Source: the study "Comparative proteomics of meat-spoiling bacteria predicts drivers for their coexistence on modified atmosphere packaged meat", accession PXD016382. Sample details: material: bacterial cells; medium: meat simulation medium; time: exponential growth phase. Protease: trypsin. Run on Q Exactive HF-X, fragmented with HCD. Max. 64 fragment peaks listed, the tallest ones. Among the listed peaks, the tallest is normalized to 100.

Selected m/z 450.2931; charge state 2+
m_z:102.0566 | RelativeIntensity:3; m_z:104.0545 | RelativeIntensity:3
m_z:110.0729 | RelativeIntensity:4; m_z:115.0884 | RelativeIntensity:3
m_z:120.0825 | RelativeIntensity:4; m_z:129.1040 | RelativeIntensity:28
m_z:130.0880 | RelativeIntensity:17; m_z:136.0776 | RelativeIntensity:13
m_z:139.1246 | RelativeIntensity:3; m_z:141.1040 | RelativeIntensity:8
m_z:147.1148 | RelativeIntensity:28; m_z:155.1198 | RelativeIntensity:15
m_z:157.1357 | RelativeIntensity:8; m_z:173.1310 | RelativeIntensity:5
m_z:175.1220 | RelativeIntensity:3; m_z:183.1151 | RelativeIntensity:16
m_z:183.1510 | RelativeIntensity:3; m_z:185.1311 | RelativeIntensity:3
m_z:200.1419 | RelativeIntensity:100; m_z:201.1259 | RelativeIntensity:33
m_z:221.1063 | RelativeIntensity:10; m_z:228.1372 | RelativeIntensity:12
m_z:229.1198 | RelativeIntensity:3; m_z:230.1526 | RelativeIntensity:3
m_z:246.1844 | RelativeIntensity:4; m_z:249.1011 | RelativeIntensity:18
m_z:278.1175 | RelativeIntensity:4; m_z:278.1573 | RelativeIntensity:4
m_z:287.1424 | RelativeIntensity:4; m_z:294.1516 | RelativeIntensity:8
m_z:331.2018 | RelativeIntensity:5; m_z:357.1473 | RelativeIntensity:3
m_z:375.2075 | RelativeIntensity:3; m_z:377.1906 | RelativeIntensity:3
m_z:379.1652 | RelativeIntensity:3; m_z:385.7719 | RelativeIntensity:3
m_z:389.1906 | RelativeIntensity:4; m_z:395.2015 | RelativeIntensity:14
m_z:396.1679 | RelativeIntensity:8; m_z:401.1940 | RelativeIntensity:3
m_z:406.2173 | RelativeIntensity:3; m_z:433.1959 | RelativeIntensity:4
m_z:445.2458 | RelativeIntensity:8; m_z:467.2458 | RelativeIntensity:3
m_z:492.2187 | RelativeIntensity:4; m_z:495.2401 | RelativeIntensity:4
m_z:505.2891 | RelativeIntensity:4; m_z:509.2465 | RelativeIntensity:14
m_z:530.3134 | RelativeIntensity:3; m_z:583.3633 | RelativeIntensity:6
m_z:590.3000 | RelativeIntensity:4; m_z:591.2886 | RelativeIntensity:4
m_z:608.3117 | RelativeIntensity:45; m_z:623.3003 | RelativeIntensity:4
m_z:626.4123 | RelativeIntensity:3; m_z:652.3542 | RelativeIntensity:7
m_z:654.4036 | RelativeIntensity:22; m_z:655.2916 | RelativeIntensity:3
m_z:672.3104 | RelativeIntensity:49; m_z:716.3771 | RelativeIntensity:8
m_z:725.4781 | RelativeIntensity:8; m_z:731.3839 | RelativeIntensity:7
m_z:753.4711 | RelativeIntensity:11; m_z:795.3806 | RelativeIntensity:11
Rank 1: ERVVVAVK (prob. 0.90)
Modified residues: none
Elemental formula: C40H74N12O11
Calculated monoisotopic mass: 898.5600 Da
Explained intensity: 20%
Cleavages seen: 4 of 7
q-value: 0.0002
Precursor neutral mass: 898.572 Da
Fragment annotation: 147.1148 (y1), 246.1844 (y2), 385.7719 (y7 2+), 583.3633 (b5), 654.4036 (b6), 753.4711 (b7), 129.1040 (y1-H2O), 130.0880 (y1-NH3), 102.0566 (a1), 725.4781 (a7)